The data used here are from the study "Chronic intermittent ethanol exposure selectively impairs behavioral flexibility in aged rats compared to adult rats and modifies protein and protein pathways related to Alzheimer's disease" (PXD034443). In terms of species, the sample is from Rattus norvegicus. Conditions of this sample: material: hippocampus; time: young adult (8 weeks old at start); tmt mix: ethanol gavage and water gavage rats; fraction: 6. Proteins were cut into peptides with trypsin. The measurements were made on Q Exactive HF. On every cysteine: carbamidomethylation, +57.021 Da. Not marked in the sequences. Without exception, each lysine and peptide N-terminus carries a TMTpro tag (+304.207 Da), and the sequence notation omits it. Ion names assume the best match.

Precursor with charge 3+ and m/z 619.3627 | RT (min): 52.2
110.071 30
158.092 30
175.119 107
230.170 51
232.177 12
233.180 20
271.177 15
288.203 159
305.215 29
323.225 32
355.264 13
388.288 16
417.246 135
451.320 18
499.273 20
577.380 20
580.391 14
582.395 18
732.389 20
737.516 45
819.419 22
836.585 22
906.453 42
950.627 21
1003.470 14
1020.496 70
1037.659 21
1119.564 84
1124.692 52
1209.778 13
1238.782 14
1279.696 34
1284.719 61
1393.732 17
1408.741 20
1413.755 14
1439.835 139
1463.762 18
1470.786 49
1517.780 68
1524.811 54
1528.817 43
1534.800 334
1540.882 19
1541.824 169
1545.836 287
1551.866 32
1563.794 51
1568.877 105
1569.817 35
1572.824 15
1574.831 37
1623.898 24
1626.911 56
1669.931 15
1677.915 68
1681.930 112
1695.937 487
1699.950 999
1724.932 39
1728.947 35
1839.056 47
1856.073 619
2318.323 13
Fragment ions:
  175.119 y1
  288.203 y2
  417.246 y3
  732.389 y6
  819.419 y7
  906.453 y8
  1020.496 y9
  1119.564 y10
  737.516 b1
  836.585 b2
  950.627 b3
  1037.659 b4
  1124.692 b5
  1439.835 b8
  1568.877 b9
  158.092 y1-17
  271.177 y2-17
  1003.470 y9-17
  1540.882 a9
  1856.073 precursor
  305.215 tag ion
Match: KVNSSLSDELR
Estimated confidence: high, 99%
Modified residues: only the fixed ones
Molecular formula: C67[13C]14H140N18[15N]4O26
Monoisotopic mass: 1855.0660 Da
Mass error: +0.1 ppm
Backbone bonds with an ion: 8 of 10
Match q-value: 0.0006
Source protein: ARF GTPase-activating protein GIT1 (Git1, Q9Z272)
Stretches of unproven order: L6-D8